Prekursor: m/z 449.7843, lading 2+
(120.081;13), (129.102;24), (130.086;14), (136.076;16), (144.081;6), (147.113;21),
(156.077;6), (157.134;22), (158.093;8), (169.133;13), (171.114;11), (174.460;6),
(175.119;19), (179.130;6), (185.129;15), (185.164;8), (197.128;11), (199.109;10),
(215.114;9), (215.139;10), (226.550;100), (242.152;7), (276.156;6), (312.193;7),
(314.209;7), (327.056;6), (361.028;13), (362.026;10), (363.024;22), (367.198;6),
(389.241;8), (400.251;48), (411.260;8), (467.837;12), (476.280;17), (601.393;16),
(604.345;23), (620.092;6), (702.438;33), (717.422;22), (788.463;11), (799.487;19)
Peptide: VPTLVIEK [leaning, 70%]; else VPTLVLEK [doubtful, 30%]
Leucine and isoleucine cannot be told apart here.
Neutral mass: 897.554 Da
Matched peaks, assuming the first: 129.102 is y1-18, 130.086 is y1-17, 147.113 is y1, 169.133 is a2, 197.128 is b2, 276.156 is y2, 312.193 is internal PTL, 314.209 is internal TLV, 389.241 is y3, 400.251 is y7^2+, 411.260 is b4, 601.393 is y5, 702.438 is y6, 799.487 is y7

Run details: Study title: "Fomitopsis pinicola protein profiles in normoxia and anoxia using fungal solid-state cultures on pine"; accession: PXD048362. Organism(s): Fomitopsis pinicola. Digestion enzyme: trypsin. For these measurements the instrument was Orbitrap Exploris 480.